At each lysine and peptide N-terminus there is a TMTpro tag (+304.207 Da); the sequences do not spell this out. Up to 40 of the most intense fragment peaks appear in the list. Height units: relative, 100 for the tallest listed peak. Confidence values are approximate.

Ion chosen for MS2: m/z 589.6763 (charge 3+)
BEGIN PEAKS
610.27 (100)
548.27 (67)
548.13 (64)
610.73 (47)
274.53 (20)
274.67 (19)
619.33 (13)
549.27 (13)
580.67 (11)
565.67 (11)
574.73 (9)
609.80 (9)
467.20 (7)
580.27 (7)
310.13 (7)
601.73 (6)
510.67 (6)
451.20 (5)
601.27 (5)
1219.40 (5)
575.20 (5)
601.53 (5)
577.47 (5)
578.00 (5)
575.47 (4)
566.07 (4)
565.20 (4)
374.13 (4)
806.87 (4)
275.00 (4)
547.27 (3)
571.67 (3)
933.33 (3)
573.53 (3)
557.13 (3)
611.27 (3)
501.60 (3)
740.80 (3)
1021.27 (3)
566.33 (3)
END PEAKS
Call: AATAQNIMNPK (80%)
Fragment matches: y1 at 451.20; y2 at 548.27; y6++ at 510.67; y7++ at 574.73; b4 at 619.33; b5++ at 374.13; y7-H2O++ at 565.67; y2++ or b3++ at 274.53; y8++ or b9++ at 610.27; y2 M+1 at 549.27

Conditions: The material is from Homo sapiens. Recorded for this sample: material: pluripotent stem cell chromatin; extract: anti-PCGF3+5 chromatin immunoprecipitation (RIME). The peptides result from digestion with trypsin. Precursors were fragmented using CID; instrument: Orbitrap Fusion Lumos. Fragment masses are of low resolution, good to about 0.5 m/z.